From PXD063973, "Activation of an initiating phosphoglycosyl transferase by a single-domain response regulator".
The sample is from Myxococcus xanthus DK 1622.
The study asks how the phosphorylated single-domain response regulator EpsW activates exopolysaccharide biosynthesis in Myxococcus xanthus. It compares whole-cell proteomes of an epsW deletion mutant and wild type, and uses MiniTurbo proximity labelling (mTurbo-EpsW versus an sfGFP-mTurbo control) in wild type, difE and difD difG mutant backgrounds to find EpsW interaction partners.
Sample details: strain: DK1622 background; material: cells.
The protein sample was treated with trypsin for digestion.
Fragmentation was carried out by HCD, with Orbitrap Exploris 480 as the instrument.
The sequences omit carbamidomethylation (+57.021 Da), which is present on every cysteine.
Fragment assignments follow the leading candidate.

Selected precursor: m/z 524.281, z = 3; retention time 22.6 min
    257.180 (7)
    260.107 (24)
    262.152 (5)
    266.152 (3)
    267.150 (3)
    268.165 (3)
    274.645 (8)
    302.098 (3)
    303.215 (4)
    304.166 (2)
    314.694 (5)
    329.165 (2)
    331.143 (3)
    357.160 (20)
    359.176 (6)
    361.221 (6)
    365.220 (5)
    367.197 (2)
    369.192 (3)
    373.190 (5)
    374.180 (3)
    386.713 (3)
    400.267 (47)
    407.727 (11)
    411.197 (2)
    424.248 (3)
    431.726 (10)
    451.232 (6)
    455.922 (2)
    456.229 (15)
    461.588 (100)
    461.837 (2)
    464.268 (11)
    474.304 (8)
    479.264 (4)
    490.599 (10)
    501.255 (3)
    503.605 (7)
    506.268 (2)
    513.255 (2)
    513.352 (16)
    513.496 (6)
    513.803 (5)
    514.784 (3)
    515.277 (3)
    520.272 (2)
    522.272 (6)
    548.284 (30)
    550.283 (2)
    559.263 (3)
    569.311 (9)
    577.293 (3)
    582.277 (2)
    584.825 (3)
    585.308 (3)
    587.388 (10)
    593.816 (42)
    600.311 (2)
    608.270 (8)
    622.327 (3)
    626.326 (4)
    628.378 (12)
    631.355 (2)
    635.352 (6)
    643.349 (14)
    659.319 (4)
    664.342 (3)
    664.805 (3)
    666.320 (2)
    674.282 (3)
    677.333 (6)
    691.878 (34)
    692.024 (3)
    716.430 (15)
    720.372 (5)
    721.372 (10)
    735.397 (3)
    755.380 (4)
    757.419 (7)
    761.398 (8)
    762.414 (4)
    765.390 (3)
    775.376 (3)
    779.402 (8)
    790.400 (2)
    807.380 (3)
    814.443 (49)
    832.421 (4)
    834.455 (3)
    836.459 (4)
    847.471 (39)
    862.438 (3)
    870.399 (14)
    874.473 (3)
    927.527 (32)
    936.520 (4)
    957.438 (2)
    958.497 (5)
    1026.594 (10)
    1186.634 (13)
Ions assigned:
| m/z | ion |
|---|---|
| 303.215 | y2 |
| 400.267 | y3 |
| 513.352 | y4 |
| 257.180 | y4^2+ |
| 628.378 | y5 |
| 314.694 | y5^2+ |
| 757.419 | y6 |
| 814.443 | y7 |
| 407.727 | y7^2+ |
| 927.527 | y8 |
| 464.268 | y8^2+ |
| 1026.594 | y9 |
| 513.803 | y9^2+ |
| 1186.634 | y10 |
| 593.816 | y10^2+ |
| 643.349 | y11^2+ |
| 691.878 | y12^2+ |
| 461.588 | y12^3+ |
| 735.397 | y13^2+ |
| 490.599 | y13^3+ |
| 585.308 | y10-17^2+ |
| 367.197 | b4-18 |
| 302.098 | internal GED |
| 357.160 | internal PVC |
| 359.176 | internal VCV |
| 373.190 | internal CVL |
| 456.229 | internal PVCV |
| 569.311 | internal PVCVL |
Interpretation: TSPVCVLGEDIPKR [99%]
Calculated monoisotopic mass: 1569.8185 Da
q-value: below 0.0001
Neutral mass: 1569.821 Da
Further peaks fit a co-eluting peptide: LAHEAIGSIEPFER (3+, m/z 523.61): b4 451.232, y4 548.284, b6 635.352, b8 779.402